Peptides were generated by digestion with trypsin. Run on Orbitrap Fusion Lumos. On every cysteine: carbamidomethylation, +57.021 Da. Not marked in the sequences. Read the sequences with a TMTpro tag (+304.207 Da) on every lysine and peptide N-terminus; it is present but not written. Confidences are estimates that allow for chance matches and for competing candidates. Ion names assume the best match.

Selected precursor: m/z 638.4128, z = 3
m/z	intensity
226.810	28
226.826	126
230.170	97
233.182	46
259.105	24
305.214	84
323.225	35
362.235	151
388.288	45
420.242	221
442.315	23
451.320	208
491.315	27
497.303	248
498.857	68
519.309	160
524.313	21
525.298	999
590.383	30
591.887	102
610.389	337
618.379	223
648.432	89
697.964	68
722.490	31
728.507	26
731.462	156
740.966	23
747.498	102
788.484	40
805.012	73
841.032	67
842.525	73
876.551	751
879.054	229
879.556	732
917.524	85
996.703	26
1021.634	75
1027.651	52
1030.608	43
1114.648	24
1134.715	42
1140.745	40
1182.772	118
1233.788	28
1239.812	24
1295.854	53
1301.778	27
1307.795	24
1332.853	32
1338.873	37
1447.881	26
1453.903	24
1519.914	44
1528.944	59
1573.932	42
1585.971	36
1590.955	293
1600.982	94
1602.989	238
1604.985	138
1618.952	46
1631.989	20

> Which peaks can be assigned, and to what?
451.320 is y1 +K, 442.315 is y2(2+) +K, 996.703 is y3 +L, 498.857 is y3(2+), 1182.772 is y5 +GE, 591.887 is y5(2+), 1295.854 is y6 +I, 648.432 is y6(2+), 697.964 is y7(2+) +V, 747.498 is y8(2+) +V, 420.242 is b1 +D, 519.309 is b2 +V, 618.379 is b3 +V, 731.462 is b4 +I, 788.484 is b5 +G, 917.524 is b6 +E, 1030.608 is b7 +L, 491.315 is a2, 590.383 is a3, 305.214 is whole tag

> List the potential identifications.
DVVIGELKK
Probability correct: 0.99

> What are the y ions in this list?
y1, y2, y3, y5, y6, y7 and y8.